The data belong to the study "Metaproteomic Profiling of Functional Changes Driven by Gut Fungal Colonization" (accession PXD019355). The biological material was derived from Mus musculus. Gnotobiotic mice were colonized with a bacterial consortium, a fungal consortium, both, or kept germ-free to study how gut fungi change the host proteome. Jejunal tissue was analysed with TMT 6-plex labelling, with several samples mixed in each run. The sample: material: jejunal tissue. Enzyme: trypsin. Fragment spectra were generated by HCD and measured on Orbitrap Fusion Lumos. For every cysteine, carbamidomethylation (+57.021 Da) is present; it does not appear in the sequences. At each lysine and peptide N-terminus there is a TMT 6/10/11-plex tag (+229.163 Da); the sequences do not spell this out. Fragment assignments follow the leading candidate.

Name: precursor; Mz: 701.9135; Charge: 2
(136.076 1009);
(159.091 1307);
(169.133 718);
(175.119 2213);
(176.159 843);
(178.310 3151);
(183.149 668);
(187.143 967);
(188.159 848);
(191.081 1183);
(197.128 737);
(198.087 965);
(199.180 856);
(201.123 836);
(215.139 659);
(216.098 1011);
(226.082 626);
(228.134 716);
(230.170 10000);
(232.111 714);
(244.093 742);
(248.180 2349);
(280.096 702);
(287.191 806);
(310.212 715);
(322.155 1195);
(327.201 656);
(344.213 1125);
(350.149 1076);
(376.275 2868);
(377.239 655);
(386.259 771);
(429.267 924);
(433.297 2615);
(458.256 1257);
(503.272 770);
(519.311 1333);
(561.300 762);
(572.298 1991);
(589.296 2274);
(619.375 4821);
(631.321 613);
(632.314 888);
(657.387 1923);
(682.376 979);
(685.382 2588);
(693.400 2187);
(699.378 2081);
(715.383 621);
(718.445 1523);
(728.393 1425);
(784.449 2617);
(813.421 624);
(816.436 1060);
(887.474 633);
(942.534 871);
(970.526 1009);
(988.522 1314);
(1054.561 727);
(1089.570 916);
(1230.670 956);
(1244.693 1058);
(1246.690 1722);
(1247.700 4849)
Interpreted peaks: 376.275 is y1, 433.297 is y2, 619.375 is y3, 718.445 is y4, 344.213 is b1, 458.256 is b2, 572.298 is b4, 685.382 is b5, 784.449 is b6, 970.526 is b7, 657.387 is a5, 942.534 is a7, 693.400 is parent-NH3++, 228.134 is internal-GGI, 327.201 is internal-GGIV, 159.091 is imm. W, 230.170 is cleaved tag
First choice: NNGGIVWGK
Confidence in the match: secure
Alternative assignments: -
Mods: only the fixed ones; Calculated monoisotopic mass: 1401.8134 Da; Precursor mass error: -0.7 ppm; Share of listed intensity explained: 43%; Measured neutral mass: 1401.812 Da